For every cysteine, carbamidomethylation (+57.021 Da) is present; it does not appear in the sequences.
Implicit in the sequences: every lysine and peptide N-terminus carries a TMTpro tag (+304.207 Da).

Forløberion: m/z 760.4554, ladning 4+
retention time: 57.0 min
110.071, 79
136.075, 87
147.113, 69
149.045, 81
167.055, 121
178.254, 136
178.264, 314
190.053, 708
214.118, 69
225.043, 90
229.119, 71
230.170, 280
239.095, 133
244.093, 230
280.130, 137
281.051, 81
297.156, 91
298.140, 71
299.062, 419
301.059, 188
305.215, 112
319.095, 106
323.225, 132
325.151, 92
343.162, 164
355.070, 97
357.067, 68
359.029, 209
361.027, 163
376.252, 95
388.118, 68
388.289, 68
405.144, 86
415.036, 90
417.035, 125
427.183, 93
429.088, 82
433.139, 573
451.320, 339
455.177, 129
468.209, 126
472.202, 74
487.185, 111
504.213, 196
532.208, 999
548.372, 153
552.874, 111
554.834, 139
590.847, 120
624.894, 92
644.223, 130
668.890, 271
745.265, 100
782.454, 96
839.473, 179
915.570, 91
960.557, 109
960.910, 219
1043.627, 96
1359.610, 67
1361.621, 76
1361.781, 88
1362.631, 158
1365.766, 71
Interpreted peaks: Imm-Y at 136.075; whole tag at 305.215; y1 at 451.320; b4 2+ at 554.834; y5 2+ at 624.894; b6 2+ at 668.890; b8 2+ at 782.454; b9 2+ at 839.473
ID: NKQELDINNITTYKK
Reliability: 90%
Mods: only the fixed ones | Calculated mass: 3037.7918 Da | Error: +0.2 ppm | Explained intensity: 13% | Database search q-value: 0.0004 | Neutral mass: 3037.792 Da

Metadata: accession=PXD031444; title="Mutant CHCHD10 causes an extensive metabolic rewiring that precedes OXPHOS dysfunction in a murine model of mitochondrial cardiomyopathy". Organism(s): Mus musculus. Sample conditions: material: heart. enzyme=trypsin. The mass spectrometer used was Orbitrap Fusion Lumos, with HCD as the fragmentation method.